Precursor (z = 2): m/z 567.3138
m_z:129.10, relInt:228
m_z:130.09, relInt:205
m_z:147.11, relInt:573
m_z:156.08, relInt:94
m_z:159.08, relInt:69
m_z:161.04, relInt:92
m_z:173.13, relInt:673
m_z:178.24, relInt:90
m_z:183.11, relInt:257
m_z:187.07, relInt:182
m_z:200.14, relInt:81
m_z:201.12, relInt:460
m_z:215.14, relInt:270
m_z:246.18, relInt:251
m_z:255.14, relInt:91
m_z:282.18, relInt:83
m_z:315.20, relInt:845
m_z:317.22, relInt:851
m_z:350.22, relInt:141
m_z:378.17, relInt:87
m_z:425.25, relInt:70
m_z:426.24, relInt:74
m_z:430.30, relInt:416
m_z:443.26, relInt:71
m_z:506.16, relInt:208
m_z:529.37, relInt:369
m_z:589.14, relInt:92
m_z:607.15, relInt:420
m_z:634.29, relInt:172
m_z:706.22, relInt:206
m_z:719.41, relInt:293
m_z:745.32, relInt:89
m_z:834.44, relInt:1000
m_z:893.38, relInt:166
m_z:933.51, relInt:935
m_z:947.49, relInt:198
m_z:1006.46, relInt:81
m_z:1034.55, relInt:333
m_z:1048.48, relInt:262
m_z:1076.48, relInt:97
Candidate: VTVDYIQPAK
Reliability: 99%
Monoisotopic mass: 1132.6128 Da
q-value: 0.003
Cleavage: one end was not made by the enzyme
Stretches of unproven order: Y5-I6, P8-A9
Peak assignments:
m_z:129.10, relInt:228, ion:y1-H2O+
m_z:130.09, relInt:205, ion:y1-NH3+
m_z:147.11, relInt:573, ion:y1+
m_z:156.08, relInt:94, ion:?
m_z:159.08, relInt:69, ion:?
m_z:161.04, relInt:92, ion:?
m_z:173.13, relInt:673, ion:a2+
m_z:178.24, relInt:90, ion:?
m_z:183.11, relInt:257, ion:b2-H2O+
m_z:187.07, relInt:182, ion:?
m_z:200.14, relInt:81, ion:y2-H2O+
m_z:201.12, relInt:460, ion:b2+
m_z:215.14, relInt:270, ion:?
m_z:246.18, relInt:251, ion:?
m_z:255.14, relInt:91, ion:?
m_z:282.18, relInt:83, ion:b3-H2O+
m_z:315.20, relInt:845, ion:y3+
m_z:317.22, relInt:851, ion:?
m_z:350.22, relInt:141, ion:?
m_z:378.17, relInt:87, ion:int VDY
m_z:425.25, relInt:70, ion:y4-H2O+
m_z:426.24, relInt:74, ion:y4-NH3+
m_z:430.30, relInt:416, ion:?
m_z:443.26, relInt:71, ion:y4+
m_z:506.16, relInt:208, ion:?
m_z:529.37, relInt:369, ion:?
m_z:589.14, relInt:92, ion:?
m_z:607.15, relInt:420, ion:?
m_z:634.29, relInt:172, ion:?
m_z:706.22, relInt:206, ion:?
m_z:719.41, relInt:293, ion:y6+
m_z:745.32, relInt:89, ion:?
m_z:834.44, relInt:1000, ion:y7+
m_z:893.38, relInt:166, ion:?
m_z:933.51, relInt:935, ion:y8+
m_z:947.49, relInt:198, ion:?
m_z:1006.46, relInt:81, ion:?
m_z:1034.55, relInt:333, ion:y9+
m_z:1048.48, relInt:262, ion:?
m_z:1076.48, relInt:97, ion:?

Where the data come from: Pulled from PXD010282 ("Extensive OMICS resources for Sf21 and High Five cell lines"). The study's record names Spodoptera frugiperda and Trichoplusia ni. Sample details: strain: High Five; material: cells; extract: tryptic peptides, high pH reversed-phase prefractionated; method: MaxQuant Andromeda peak list, HCD FTMS. Proteins were digested with trypsin. The software merged each recognised isotope cluster into one peak at charge 1.